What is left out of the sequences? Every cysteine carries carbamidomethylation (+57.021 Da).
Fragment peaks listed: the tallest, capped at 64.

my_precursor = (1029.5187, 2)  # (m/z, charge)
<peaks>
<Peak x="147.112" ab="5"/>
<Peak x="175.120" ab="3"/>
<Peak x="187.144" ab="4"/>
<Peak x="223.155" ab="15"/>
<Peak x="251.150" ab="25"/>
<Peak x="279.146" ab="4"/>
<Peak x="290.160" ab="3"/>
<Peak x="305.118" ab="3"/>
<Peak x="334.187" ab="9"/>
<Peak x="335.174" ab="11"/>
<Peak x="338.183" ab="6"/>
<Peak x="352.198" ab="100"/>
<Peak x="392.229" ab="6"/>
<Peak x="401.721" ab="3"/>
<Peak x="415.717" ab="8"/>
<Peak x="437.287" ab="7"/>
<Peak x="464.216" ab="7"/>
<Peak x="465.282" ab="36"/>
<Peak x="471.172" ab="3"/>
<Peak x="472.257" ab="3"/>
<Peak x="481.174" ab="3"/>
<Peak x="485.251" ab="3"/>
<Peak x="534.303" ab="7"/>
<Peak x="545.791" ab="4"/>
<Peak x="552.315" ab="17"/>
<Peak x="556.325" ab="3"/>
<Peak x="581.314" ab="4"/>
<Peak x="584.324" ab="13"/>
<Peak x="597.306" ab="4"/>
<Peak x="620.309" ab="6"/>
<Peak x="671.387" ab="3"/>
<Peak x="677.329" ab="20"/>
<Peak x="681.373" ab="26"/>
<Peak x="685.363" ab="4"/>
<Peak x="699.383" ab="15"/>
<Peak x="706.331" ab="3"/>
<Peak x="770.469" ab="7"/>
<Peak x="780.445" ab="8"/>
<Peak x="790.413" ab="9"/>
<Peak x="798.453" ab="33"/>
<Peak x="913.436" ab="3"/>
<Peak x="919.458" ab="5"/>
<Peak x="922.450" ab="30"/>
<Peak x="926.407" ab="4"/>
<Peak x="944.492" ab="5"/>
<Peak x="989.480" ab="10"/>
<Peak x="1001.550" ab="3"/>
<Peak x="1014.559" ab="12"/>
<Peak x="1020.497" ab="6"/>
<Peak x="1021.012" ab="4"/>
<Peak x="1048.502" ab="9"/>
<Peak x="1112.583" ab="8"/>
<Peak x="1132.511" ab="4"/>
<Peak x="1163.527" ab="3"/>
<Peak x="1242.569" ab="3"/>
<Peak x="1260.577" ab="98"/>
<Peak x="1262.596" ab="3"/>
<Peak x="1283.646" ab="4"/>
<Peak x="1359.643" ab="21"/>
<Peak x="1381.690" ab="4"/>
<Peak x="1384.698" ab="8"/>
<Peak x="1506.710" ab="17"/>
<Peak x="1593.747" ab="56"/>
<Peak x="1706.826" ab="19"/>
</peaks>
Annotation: 147.112 [y_1] | 187.144 [a_2] | 223.155 [int IH-CO] | 251.150 [int IH] | 334.187 [b_3-H2O] | 335.174 [y_3] | 338.183 [int HIS] | 352.198 [b_3] | 437.287 [a_4] | 464.216 [y_4] | 465.282 [b_4] | 471.172 [int PDEE] | 485.251 [int HISF] | 534.303 [b_5-H2O] | 552.315 [b_5] | 620.309 [y_6] | 671.387 [a_6] | 677.329 [y_7] | 681.373 [b_6-H2O] | 699.383 [b_6] | 780.445 [b_7-H2O] | 790.413 [y_8] | 798.453 [b_7] | 913.436 [y_17-H2O(2+)] | 919.458 [y_9] | 922.450 [y_17(2+)] | 1020.497 [precursor-H2O(2+)] | 1021.012 [precursor-NH3(2+)] | 1048.502 [y_10] | 1163.527 [y_11] | 1242.569 [y_12-H2O] | 1260.577 [y_12] | 1359.643 [y_13] | 1381.690 [b_12] | 1506.710 [y_14] | 1593.747 [y_15] | 1706.826 [y_16]
ID: TIHISFVPDEEIGGVEGMK (confidence 0.99)
Elemental formula: C91H144N22O30S
Precursor mass error: +4.3 ppm
Bonds covered: 15 of 18
Source protein: N-acyl-aliphatic-L-amino acid amidohydrolase (PSYICH_LOCUS15695, A0A9P0DDZ4)
Protein positions: 142-160

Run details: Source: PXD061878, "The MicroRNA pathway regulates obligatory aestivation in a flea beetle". The sample material stems from Psylliodes chrysocephalus. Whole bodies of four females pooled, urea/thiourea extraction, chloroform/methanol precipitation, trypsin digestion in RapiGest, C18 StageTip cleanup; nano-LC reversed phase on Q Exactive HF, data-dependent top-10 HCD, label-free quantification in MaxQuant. Conditions of this sample: material: whole body, adult females (pool of 4). Protease for the digest: trypsin. Tandem mass spectra were obtained by HCD.